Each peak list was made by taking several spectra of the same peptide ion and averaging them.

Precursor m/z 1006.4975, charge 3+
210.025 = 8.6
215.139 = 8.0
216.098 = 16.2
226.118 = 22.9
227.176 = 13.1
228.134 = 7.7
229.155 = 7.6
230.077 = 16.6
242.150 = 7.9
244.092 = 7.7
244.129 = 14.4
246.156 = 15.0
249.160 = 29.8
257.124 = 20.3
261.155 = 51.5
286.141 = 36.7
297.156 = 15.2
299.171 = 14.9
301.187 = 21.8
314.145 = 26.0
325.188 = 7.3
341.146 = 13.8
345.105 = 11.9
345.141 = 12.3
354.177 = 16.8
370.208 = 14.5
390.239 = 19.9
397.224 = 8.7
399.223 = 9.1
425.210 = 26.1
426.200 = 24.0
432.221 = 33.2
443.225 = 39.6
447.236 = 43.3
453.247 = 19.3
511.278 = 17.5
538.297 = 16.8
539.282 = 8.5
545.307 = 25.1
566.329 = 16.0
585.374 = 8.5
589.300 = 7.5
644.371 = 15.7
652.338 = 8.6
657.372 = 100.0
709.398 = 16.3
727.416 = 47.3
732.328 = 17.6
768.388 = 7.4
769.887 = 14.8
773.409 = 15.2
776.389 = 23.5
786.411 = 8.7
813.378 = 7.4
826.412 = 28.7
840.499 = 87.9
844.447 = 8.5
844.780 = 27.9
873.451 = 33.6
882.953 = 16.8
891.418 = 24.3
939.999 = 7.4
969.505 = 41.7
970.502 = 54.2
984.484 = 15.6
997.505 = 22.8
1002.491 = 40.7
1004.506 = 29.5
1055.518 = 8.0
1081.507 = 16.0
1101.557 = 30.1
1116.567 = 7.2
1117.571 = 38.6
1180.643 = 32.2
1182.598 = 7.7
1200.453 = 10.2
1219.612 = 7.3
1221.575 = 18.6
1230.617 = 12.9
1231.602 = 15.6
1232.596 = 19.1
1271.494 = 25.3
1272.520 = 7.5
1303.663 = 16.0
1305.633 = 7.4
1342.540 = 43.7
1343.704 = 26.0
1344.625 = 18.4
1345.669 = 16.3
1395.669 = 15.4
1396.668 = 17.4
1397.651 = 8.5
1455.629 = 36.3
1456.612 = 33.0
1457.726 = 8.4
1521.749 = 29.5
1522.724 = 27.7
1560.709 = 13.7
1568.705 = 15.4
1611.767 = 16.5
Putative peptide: LYLISHIPGADYIDTN(+0.98)EVESEPLWNK
ID confidence: 98%
Calculated monoisotopic mass: 3016.4706 Da
Bond coverage: 13 of 25
Organism: Escherichia coli
Residues whose order the peaks leave open: L1-L3, I4-H6, P8-D11, I13-N16, P22-L23, N25-K26
Peak assignments: 657.372 is y5; 840.499 is b7; 261.155 is y2; 727.416 is b6; 447.236 is y3; 1002.491 is y8; 873.451 is y7; 1180.643 is b11; 1101.557 is y9; 249.160 is a2; 1343.704 is b12; 226.118 is int(PGA); 390.239 is b3; 1232.596 is y10 2nd isotope; 709.398 is b6-H2O; 984.484 is y8-H2O; 1231.602 is y10 isotope; 244.129 is y2-NH3; 341.146 is int(PGAD); 1230.617 is y10; 397.224 is int(PLW); 786.411 is y6; 244.092 is int(GAD); 1305.633 is y23-H2O²⁺

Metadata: Organism of origin: Escherichia coli. Fragmented by HCD.